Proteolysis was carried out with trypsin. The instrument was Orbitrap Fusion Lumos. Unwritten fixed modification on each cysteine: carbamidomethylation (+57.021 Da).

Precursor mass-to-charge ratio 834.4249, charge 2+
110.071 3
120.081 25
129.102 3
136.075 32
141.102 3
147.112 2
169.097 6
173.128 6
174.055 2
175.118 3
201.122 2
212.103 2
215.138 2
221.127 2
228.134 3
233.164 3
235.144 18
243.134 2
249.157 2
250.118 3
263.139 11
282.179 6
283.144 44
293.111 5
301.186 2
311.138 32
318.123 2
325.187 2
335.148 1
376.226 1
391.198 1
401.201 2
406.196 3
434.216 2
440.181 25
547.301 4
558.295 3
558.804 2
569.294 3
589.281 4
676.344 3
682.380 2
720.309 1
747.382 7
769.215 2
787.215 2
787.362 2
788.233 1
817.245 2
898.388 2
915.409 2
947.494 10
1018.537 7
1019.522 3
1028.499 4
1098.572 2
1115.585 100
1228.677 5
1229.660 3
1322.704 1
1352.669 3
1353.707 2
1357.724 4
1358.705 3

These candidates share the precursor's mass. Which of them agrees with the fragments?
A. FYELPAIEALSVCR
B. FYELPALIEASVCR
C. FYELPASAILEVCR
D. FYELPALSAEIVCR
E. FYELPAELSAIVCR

Candidate D: FYELPALSAEIVCR.

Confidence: 99%
Fragment assignments:
175.118 y1
335.148 y2
434.216 y3
547.301 y4
676.344 y5
747.382 y6
947.494 y8
1018.537 y9
1115.585 y10
558.295 y10^2+
1228.677 y11
1357.724 y12
311.138 b2
440.181 b3
318.123 y2-NH3
1098.572 y10-NH3
283.144 a2
141.102 PA-CO internal
169.097 PA internal
173.128 LS-CO internal
201.122 LS internal
215.138 EL-CO internal
243.134 EL internal
282.179 LPA internal
293.111 YE internal
401.201 LSAE internal
406.196 YEL internal
569.294 PALSAE internal
120.081 imm F
136.075 imm Y